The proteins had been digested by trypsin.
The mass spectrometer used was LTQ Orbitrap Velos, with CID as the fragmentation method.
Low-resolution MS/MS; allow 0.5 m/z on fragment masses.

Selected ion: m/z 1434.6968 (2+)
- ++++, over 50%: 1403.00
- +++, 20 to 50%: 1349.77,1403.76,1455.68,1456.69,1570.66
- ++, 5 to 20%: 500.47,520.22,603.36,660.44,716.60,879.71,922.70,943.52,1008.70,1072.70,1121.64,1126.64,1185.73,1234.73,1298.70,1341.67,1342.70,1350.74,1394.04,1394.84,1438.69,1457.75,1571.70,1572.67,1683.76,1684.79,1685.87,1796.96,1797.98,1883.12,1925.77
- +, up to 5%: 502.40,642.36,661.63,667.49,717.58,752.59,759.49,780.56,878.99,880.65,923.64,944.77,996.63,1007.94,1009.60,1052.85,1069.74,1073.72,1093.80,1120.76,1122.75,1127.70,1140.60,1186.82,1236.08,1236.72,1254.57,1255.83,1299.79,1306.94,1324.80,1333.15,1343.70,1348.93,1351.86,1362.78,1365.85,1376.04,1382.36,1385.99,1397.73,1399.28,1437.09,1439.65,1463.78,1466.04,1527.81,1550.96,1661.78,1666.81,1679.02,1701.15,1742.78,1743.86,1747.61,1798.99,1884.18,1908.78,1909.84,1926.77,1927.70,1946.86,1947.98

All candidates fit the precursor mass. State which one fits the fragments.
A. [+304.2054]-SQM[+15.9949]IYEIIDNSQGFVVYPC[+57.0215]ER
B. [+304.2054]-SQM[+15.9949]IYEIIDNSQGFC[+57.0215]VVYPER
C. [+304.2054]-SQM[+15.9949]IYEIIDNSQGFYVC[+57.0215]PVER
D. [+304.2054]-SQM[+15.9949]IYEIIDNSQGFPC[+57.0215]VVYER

Candidate C.

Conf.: confident, 99%
Marked peaks: 500.47 y4 | 502.40 b2-H2O | 642.36 y5-H2O | 660.44 y5 | 661.63 y5+i | 667.49 b3 | 752.59 a4 | 759.49 y6 | 780.56 b4 | 922.70 y7 | 923.64 y7+i | 943.52 b5 | 1069.74 y8 | 1072.70 b6 | 1073.72 b6+i | 1126.64 y9 | 1127.70 y9+i | 1185.73 b7 | 1186.82 b7+i | 1236.72 y10-H2O | 1254.57 y10 | 1298.70 b8 | 1299.79 b8+i | 1341.67 y11 | 1342.70 y11+i | 1438.69 y12-NH3 | 1439.65 y12-NH3+i | 1455.68 y12 | 1456.69 y12+i | 1527.81 b10 | 1570.66 y13 | 1571.70 y13+i | 1666.81 y14-NH3 | 1683.76 y14 | 1684.79 y14+i | 1796.96 y15 | 1797.98 y15+i | 1925.77 y16 | 1926.77 y16+i